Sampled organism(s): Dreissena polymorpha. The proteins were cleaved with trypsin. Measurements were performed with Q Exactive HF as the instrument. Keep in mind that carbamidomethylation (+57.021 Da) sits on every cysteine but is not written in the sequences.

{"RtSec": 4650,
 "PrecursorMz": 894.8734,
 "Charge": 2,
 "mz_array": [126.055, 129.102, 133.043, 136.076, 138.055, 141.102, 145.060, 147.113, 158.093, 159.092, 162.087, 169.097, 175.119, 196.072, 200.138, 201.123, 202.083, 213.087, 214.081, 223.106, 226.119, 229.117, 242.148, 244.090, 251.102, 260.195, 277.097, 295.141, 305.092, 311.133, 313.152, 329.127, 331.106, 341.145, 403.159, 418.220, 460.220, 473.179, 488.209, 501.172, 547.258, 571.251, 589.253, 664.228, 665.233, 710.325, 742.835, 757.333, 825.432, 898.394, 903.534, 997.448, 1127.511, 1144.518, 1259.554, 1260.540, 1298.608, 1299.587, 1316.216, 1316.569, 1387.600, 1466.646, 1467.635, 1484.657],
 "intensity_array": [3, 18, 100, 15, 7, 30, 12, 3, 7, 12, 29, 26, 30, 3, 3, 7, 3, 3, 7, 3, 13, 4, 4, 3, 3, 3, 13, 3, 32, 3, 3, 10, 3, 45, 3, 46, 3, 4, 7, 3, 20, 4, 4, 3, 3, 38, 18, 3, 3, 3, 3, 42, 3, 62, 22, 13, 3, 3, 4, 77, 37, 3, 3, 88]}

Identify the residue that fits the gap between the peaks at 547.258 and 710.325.
The peaks are 163.067 apart, matching tyrosine (Y) with residue mass 163.063.

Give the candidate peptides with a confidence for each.
SGCPAGDFTWYEGWR
Conf.: secure

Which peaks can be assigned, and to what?
133.043 [imm. C(cam)]; 1484.657 [y12]; 1316.569 [y10]; 1144.518 [y8]; 418.220 [y3]; 341.145 [int PAGD]; 997.448 [y7]; 710.325 [y5]; 1387.600 [y11]; 305.092 [b3]; 175.119 [y1]; 141.102 [int PA-CO]; 169.097 [int PA]; 1259.554 [y9]; 547.258 [y4]; 742.835 [y12^2]; 136.076 [imm. Y]; 277.097 [a3]; 226.119 [int PAG]; 159.092 [imm. W]; 145.060 [b2]; 329.127 [int CPA]; 158.093 [y1-NH3]; 473.179 [b5]; 1467.635 [y12-NH3]; 1466.646 [y12-H2O]; 244.090 [int AGD]

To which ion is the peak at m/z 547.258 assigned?
The peak at m/z 547.258 is y4: the last 4 residues (EGWR), charge 1+.

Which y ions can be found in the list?
y1, y3, y4, y5, y7, y8, y9, y10, y11 and y12.

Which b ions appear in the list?
b2, b3 and b5.